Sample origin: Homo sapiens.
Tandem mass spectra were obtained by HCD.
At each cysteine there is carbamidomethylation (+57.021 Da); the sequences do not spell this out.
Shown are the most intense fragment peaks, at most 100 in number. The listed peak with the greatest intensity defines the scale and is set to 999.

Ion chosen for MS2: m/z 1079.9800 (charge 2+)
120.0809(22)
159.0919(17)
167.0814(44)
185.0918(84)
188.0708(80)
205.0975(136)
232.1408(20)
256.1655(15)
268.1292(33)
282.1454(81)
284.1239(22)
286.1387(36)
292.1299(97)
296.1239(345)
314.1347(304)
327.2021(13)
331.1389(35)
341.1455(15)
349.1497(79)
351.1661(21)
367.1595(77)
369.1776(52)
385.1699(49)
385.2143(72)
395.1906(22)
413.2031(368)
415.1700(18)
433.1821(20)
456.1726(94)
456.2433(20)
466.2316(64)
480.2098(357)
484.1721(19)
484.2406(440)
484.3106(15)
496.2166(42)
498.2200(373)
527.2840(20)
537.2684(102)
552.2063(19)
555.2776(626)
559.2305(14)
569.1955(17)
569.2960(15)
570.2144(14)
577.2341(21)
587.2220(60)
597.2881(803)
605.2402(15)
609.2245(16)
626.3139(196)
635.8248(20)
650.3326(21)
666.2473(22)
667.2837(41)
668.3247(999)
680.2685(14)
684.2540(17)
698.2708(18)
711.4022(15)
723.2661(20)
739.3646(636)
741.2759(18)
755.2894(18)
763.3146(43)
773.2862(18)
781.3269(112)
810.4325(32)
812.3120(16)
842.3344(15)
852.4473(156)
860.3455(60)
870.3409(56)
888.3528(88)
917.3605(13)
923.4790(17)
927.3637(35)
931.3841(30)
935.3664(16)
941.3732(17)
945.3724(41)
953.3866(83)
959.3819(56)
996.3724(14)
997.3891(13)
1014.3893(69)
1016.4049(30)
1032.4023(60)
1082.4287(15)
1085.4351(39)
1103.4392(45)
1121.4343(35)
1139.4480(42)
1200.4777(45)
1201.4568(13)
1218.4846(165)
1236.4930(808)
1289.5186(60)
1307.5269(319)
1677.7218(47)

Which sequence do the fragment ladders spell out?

The precursor has m/z 1079.9800 and charge 2+, which gives a neutral mass of 2157.945 Da.

y series, reading in from the C-terminus, initial value water plus a proton (19.018):
y1 205.0975: +186.0797 = W
y2 292.1299: +87.0324 = S
y3 349.1497: +57.0198 = G
y4 496.2166: +147.0669 = F
y 667.2837: +171.0671 = a gap that may be G + N (this step gives no order)
y 781.3269: +114.0432 = tentatively N, or G + G
y 1082.4287: +301.1018 = a gap that may be D + W (this step gives no order)
y 1139.4480: +57.0193 = G
y 1236.4930: +97.0450 = P
y 1307.5269: +71.0339 = A
MH+ minus the last y ion: 851.43 = a stretch that the mass alone does not identify

b series from the N-terminal end, starting value H+ (1.007):
b2 185.0918: +184.0845 = a gap that may be P + S (this step gives no order)
b3 282.1454: +97.0536 = P
b4 369.1776: +87.0322 = S
b5 498.2200: +129.0424 = E
b6 597.2881: +99.0681 = V
b7 668.3247: +71.0366 = A
b8 739.3646: +71.0399 = A
b9 852.4473: +113.0827 = L/I
b10 923.4790: +71.0317 = A

That gives [184.0845 Da]PSEVAALAPG[301.1018 Da][114.0432 Da][171.0671 Da]FGSW; these steps do not settle the rest. L stands for leucine or isoleucine, which have the same mass.

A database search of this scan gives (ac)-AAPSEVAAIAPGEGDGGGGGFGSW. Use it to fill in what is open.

The gap of 184.0845 is (ac)-AA, calculated 184.085.
The gap of 301.1018 is EGD, calculated 301.091.
The gap of 114.0432 is GG, calculated 114.043.
The gap of 171.0671 is GGG, calculated 171.064.
Peptide mass: 2157.960 Da (calculated).

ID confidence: good
Peak labels: 120.0809 = immonium F, 159.0919 = immonium W, 167.0814 = b2-H2O, 185.0918 = b2, 205.0975 = y1, 256.1655 = AAI internal, 282.1454 = b3, 284.1239 = PGE internal, 292.1299 = y2, 296.1239 = PSE-H2O internal, 314.1347 = PSE internal, 327.2021 = AAIA internal, 331.1389 = y3-H2O, 341.1455 = PGEG internal, 349.1497 = y3, 351.1661 = b4-H2O, 369.1776 = b4, 385.1699 = APSE internal, 413.2031 = PSEV internal, 456.1726 = PGEGD internal, 480.2098 = b5-H2O, 484.2406 = PSEVA internal, 496.2166 = y4, 498.2200 = b5, 555.2776 = PSEVAA internal, 569.2960 = a6, 597.2881 = b6, 667.2837 = y7, 668.3247 = b7, 739.3646 = b8, 763.3146 = y9-H2O, 781.3269 = y9, 852.4473 = b9, 923.4790 = b10, 935.3664 = y11-H2O, 1082.4287 = y12, 1121.4343 = y13-H2O, 1139.4480 = y13, 1218.4846 = y14-H2O, 1236.4930 = y14, 1289.5186 = y15-H2O, 1307.5269 = y15